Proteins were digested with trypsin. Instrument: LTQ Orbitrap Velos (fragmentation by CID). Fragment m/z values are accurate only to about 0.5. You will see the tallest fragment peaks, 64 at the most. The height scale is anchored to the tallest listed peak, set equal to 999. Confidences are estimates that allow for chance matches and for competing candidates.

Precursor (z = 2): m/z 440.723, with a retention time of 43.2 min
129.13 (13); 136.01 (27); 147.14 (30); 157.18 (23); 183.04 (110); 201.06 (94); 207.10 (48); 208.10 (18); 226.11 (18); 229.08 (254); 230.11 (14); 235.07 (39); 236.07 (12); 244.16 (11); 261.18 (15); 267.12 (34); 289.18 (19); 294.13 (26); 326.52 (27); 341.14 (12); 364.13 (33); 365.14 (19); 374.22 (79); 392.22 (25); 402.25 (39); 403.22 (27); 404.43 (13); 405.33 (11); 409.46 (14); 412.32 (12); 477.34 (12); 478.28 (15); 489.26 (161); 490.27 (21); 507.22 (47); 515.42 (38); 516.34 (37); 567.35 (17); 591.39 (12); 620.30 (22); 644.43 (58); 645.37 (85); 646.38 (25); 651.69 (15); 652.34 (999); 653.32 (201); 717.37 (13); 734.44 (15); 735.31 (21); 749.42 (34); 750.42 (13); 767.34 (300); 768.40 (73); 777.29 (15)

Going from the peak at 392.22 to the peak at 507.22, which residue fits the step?
Between the peaks lies a gap of 115.00, matching aspartate (D), for which the residue mass is 115.03.

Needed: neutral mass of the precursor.
That works out to 879.431 Da: (m/z − 1.00728) × 2.

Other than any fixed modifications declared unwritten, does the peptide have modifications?
No, none to report.

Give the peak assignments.
136.01 Y immonium, 147.14 y1, 201.06 a2, 229.08 b2, 364.13 a3, 392.22 b3, 489.26 y4, 490.27 y4 isotope, 507.22 b4, 620.30 b5, 652.34 y5, 653.32 y5 isotope, 749.42 y6-H2O, 750.42 y6-H2O isotope, 767.34 y6, 768.40 y6 isotope

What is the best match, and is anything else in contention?
#1 LDYDLNK (99%)

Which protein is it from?
ATP F0F1 synthase subunit alpha (FEF30_02985, A0ABD4SWP4, Mesomycoplasma hyopneumoniae), residues 376 to 382 (not unique: other genes encoding it, 1).